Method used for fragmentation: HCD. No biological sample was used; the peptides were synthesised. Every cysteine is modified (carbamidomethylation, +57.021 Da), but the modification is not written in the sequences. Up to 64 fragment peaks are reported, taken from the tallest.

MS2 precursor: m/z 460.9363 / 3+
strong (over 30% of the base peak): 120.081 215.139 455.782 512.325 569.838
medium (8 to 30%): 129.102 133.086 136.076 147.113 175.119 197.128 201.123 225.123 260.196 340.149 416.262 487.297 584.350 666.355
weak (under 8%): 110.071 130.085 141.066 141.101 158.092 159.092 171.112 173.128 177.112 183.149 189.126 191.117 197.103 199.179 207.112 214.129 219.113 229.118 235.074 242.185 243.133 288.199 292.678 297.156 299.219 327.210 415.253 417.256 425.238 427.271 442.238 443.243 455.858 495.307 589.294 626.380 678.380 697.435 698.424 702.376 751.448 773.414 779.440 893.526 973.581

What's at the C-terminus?
R, arginine.

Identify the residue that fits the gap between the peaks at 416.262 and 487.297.
Gap of 71.035 observed, consistent with residue mass 71.037 for alanine (A).

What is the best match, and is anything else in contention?
1. ELDIGRLPAGALR - very strong

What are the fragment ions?
158.092: y1-NH3 | 171.112: internal-IG | 175.119: y1 | 201.123: internal-LD-CO | 214.129: internal-GR | 215.139: a2 | 225.123: b2-H2O | 229.118: internal-LD | 243.133: b2 | 288.199: y2 | 292.678: y6++ | 297.156: internal-PAGA | 340.149: b3-H2O | 416.262: y4 | 427.271: y8++ | 442.238: internal-DIGR | 455.782: y9++ | 487.297: y5 | 512.325: y10++ | 569.838: y11++ | 584.350: y6 | 626.380: y12++ | 666.355: b6-H2O | 697.435: y7 | 779.440: b7-H2O | 893.526: y9-NH3

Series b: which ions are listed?
b2.

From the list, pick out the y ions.
y1, y2, y4, y5, y6, y7, y8, y9, y10, y11 and y12.